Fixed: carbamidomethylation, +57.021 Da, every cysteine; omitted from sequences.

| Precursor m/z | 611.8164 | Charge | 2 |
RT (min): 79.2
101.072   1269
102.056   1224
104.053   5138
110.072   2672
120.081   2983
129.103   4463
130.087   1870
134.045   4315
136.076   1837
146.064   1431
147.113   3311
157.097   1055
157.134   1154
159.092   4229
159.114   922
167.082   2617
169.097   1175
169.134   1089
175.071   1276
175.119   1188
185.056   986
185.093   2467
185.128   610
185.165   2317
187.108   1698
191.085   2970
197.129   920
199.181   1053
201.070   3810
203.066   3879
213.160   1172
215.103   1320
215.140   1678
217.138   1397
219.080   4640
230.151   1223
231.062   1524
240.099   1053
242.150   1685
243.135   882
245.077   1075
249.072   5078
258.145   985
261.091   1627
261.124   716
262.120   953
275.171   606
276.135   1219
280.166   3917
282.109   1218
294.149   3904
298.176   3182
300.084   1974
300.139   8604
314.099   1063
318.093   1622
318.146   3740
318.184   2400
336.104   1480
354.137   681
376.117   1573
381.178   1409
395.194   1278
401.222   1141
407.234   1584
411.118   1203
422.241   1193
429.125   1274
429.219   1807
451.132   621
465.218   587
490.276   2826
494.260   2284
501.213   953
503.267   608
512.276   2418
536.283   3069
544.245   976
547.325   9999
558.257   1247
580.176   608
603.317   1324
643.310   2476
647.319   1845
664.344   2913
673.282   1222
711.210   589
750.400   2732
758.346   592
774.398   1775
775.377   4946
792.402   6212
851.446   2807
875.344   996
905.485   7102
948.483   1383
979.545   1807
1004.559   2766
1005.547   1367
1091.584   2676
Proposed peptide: MSVIQQNFQK [0.99]
Mods: none | Precursor mass error: +0.5 ppm | Intensity explained: 36% | Protein match: V-type proton ATPase subunit G (ATP6V1G1, A0A8V1AM14) | Organism: Gallus gallus | Precursor neutral mass: 1221.618 Da
Ions assigned: 147.11 is y1 +K, 275.17 is y2 +Q, 422.24 is y3 +F, 536.28 is y4 +N, 664.34 is y5 +Q, 792.40 is y6 +Q, 905.49 is y7 +I, 1004.56 is y8 +V, 1091.58 is y9 +S, 219.08 is b2 +MS, 318.15 is b3 +V, 129.10 is y1-H2O, 130.09 is y1-NH3, 258.15 is y2-NH3, 647.32 is y5-NH3, 775.38 is y6-NH3, 201.07 is b2-H2O, 300.14 is b3-H2O, 191.09 is a2, 101.07 is imm. Q, 104.05 is imm. M, 120.08 is imm. F

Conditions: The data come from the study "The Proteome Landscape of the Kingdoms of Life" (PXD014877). Recorded for this sample: organism: Gallus gallus; fraction: high-pH fraction 7. Protein cleavage by trypsin. Acquisition: HCD on Q Exactive.